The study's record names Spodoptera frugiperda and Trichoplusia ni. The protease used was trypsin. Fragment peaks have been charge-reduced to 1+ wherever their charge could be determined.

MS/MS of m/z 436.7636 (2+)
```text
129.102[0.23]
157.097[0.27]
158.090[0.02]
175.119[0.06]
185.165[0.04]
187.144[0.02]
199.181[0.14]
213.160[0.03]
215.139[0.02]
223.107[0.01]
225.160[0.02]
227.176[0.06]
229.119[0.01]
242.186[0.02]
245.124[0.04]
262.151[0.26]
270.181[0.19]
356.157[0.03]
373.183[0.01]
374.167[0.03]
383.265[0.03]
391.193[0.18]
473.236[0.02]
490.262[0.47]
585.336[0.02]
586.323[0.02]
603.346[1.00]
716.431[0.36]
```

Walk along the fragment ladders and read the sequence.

Converting the precursor at m/z 436.7636 (2+) to neutral mass gives 871.513 Da.

y series (read from the C-terminus; start 19.018, water plus a proton):
y1 175.119: +156.101 = R
y2 262.151: +87.032 = S
y3 391.193: +129.042 = E
y4 490.262: +99.069 = V
y5 603.346: +113.084 = L/I
y6 716.431: +113.085 = L/I
Whole peptide (MH+) minus the last y ion: 156.09 = a gap that may be R, or G + V (this step gives no order)

The b series goes from the N-terminus, and its starting value is a proton (1.007):
b? 157.097: +156.090 = a gap that may be R, or G + V (this step gives no order)
b? 270.181: +113.084 = L/I
b? 383.265: +113.084 = L/I

So far the sequence reads {156.090}LLVESR, with masses in place of the unread parts. L stands for leucine or isoleucine, which have the same mass.

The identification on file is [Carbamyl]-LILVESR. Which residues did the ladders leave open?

156.090 = [Carbamyl]-L (calculated 156.090)
The peptide's calculated mass is 871.513 Da.

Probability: 85%
Marked peaks: 129.102: a1, 157.097: b1, 158.090: y1-NH3, 175.119: y1, 185.165: int LV-CO, 199.181: int IL-CO, 213.160: int LV, 227.176: int IL, 229.119: int VE, 242.186: a2, 245.124: y2-NH3, 262.151: y2, 270.181: b2, 373.183: y3-H2O, 374.167: y3-NH3, 383.265: b3, 391.193: y3, 473.236: y4-NH3, 490.262: y4, 585.336: y5-H2O, 586.323: y5-NH3, 603.346: y5, 716.431: y6